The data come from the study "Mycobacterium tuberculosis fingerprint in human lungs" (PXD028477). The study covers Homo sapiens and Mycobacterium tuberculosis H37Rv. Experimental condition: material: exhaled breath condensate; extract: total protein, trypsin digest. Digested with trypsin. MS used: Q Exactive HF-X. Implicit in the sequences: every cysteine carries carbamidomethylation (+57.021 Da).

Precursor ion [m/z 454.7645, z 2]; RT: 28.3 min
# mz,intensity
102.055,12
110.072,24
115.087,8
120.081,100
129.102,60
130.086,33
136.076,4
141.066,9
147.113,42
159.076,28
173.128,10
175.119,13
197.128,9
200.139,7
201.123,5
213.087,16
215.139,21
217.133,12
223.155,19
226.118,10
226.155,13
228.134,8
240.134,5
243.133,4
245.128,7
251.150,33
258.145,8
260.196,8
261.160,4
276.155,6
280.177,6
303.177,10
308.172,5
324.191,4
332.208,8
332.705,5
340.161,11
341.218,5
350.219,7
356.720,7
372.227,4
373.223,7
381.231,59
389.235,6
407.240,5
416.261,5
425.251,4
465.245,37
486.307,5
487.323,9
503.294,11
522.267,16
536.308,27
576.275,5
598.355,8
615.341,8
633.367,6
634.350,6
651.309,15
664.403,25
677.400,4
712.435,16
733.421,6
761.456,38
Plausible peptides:
1. FPKFLEK - leaning
2. FPKIEFK - doubtful
More than one sequence is compatible with the scan.
Assignments under the best match: imm(E) (102.055), imm(F) (120.081), y1-H2O (129.102), y1-NH3 (130.086), y1 (147.113), int. LE-CO (215.139), a2 (217.133), int. PK (226.155), int. LE (243.133), b2 (245.128), y2-H2O (258.145), int. FL (261.160), y2 (276.155), y5-NH3++ (324.191), y5++ (332.705), y6-H2O++ (372.227), b3 (373.223), y6++ (381.231), y3 (389.235), int. PKFL (486.307), y4 (536.308), y5 (664.403), y6 (761.456)